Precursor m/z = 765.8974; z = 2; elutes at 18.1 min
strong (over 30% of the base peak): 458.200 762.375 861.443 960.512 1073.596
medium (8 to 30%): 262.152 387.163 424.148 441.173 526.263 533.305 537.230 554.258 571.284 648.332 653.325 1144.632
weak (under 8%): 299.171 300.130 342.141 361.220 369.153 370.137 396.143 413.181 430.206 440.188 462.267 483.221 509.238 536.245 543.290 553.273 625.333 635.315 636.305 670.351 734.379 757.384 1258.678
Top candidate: ASNNALVVNDATVSR, 0.99
Modified residues: none
Chemical formula: C62H107N21O24
Precursor mass error: +0.3 ppm
Matched intensity: 87%
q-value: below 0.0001
Protein: FHA domain-containing protein (MXAN_0883, Q1DDX9)
Location: 139-153
Observed mass: 1529.780 Da
Order taken from the database: A1-N3, S14-R15
Explained peaks:
y2: 262.15
internal-NAL: 299.17
internal-NNA: 300.13
y3: 361.22
b4-H2O: 369.15
b4-NH3: 370.14
b4: 387.16
a5: 430.21
b5-H2O: 440.19
b5-NH3: 441.17
b5: 458.20
y4: 462.27
y5: 533.31
a6: 543.29
b6-H2O: 553.27
b6-NH3: 554.26
b6: 571.28
y6: 648.33
b7-NH3: 653.33
b7: 670.35
prec-NH3++: 757.38
y7: 762.38
y8: 861.44
y9: 960.51
y10: 1073.60
y11: 1144.63
y12: 1258.68

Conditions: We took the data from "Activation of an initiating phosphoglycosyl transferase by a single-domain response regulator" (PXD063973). The sample originates from Myxococcus xanthus DK 1622. Sample conditions: strain: DK1622 background; material: cells. Digestion enzyme: trypsin. Recorded with HCD fragmentation (instrument: Orbitrap Exploris 480).